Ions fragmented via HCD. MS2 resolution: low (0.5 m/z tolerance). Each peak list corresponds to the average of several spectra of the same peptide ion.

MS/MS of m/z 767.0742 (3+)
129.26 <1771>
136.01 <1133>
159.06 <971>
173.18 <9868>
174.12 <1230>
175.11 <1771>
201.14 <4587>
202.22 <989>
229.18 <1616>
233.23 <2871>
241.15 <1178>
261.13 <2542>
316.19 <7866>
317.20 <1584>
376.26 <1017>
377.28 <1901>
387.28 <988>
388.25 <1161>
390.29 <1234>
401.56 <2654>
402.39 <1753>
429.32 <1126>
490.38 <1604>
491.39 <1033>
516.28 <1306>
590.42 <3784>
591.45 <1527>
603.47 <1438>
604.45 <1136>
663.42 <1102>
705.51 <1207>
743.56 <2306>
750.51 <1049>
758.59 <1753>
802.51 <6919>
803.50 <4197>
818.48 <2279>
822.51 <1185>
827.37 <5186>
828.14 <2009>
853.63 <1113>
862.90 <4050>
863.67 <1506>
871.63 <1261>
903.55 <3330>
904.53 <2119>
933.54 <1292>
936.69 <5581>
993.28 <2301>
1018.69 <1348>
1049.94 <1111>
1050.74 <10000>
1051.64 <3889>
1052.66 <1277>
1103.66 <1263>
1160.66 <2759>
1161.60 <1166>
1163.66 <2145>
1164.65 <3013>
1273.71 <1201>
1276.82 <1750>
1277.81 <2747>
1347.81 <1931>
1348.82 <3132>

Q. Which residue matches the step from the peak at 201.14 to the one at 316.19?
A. That is a gap of 115.05, so it matches aspartate (D) (residue mass 115.03).

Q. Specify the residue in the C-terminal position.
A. Arginine, i.e. R.

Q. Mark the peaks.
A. y1 = 175.11 | y3 = 390.29 | y5 = 590.42 | y6 = 705.51 | y7 = 802.51 | y8 = 903.55 | y10 = 1163.66 | y11 = 1276.82 | y12 = 1347.81 | y15^2 = 827.37 | y16^2 = 862.90 | b2 = 201.14 | b3 = 316.19 | b4 = 429.32 | y16-18^2 = 853.63 | a2 = 173.18 | y5 M+1 = 591.45 | y7 M+1 = 803.50 | y8 M+1 = 904.53

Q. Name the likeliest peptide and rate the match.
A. SLDLFAPAHALLFTPDAESKR - 0.99

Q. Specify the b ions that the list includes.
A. b2, b3 and b4.

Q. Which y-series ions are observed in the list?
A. y1, y3, y5, y6, y7, y8, y10, y11, y12, y15 and y16.

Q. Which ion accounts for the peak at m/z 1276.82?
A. That peak, m/z 1276.82, is y11: the last 11 residues (LLFTPDAESKR), charge 1+.